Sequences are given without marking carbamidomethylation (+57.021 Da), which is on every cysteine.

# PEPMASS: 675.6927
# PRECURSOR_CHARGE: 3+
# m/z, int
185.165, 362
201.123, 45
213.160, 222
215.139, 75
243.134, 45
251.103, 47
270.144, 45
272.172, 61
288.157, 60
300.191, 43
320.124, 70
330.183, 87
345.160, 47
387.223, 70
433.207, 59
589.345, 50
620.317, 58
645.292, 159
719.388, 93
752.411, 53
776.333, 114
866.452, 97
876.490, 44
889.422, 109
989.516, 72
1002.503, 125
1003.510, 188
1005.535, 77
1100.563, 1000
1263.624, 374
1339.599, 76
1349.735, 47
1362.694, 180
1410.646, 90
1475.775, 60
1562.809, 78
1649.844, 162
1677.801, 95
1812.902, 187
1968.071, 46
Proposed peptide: VLYSSIVYPHNYGFIPR
Conf.: 99%
Mods: none
Elemental formula: C98H141N23O24
Theoretical neutral mass: 2024.0520 Da
Mass error: +2.1 ppm
Matched intensity: 68%
Backbone bonds with an ion: 12 of 16
Residues whose order the peaks leave open: V1-L2, G13-I15, P16-R17
Fragment ions: a2 185.165, int. SI 201.123, b2 213.160, int. YS 251.103, int. SSI-18 270.144, y2 272.172, int. SSI 288.157, int. SIV 300.191, int. SSIV 387.223, y5 589.345, y6 752.411, y7 866.452, y8 1003.510, y9 1100.563, y10 1263.624, y11 1362.694, y12 1475.775, y13 1562.809, y14 1649.844, y15 1812.902

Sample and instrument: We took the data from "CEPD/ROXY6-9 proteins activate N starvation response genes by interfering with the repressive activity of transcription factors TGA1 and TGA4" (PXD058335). Sample origin: Arabidopsis thaliana. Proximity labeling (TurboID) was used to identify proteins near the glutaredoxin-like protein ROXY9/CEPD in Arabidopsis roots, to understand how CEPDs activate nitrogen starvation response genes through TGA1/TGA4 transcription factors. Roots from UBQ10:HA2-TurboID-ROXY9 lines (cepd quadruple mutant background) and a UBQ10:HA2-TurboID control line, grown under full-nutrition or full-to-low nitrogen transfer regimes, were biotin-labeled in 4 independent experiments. Sample conditions: strain: Col-0; material: root; treatment: biotin 150 µM, 1 h; extract: streptavidin pull-down of biotinylated proteins. The digest was prepared with trypsin. Instrument for these spectra: Q Exactive HF. The software merged each recognised isotope cluster into one peak at charge 1.